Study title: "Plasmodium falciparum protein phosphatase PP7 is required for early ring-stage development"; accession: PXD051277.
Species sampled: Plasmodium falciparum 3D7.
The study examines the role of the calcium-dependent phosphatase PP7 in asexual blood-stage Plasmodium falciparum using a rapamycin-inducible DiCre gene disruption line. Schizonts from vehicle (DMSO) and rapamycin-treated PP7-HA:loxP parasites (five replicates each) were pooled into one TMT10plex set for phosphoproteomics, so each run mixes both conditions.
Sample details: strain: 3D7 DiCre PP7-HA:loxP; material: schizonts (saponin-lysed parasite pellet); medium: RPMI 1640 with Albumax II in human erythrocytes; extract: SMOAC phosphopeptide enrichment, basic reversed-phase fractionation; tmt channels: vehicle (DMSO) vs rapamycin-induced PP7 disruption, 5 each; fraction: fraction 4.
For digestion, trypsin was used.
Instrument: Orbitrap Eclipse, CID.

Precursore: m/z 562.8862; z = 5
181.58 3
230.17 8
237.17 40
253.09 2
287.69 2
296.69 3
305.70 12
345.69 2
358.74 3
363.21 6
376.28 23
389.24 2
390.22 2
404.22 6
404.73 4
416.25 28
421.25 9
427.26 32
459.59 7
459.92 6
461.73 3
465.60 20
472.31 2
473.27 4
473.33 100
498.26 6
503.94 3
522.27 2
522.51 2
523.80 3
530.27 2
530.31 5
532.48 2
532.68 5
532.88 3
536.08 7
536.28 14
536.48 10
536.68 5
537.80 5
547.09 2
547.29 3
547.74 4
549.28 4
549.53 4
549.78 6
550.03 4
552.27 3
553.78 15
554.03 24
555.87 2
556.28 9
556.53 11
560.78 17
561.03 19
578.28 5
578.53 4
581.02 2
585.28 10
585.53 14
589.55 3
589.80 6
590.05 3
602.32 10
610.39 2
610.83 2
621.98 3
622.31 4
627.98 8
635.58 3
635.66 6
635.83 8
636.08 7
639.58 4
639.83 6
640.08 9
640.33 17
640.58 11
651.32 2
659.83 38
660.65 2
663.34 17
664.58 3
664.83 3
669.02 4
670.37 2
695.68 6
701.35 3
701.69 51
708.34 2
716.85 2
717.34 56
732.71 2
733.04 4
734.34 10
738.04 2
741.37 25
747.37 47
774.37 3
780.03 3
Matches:
- (+229.16)-K(+229.16)EDNEEDDNK(+229.16)T(+79.97)DHPK(+229.16)	0.99
Error: +0.1 ppm | Intensity explained: 39% | Backbone bonds with an ion: 13 of 14 | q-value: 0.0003 | Protein: Heat shock protein 90 (PF3D7_0708400, Q8IC05) | Protein positions: 262-276 | Protein's organism: Plasmodium falciparum | Order taken from the database: K1-E2
Fragment matches: y2 473.33; b8^2+ 717.34; y2^2+ 237.17; b7^2+ 659.83; b3^2+ 416.25; y1 376.28; y3^2+ 305.70; b6^2+ 602.32; b12^3+ 734.34; tag ion 230.17; y8^3+ 498.26; y4^2+ 363.21; b10^3+ 635.66; b5^2+ 537.80; b4^2+ 473.27; y5-H3PO4^2+ 404.73; b13^3+ 780.03; b9^2+ 774.37; b2^2+ 358.74; y12^3+ 660.65; b7-NH3^2+ 651.32; b8-H2O^2+ 708.34; y3 610.39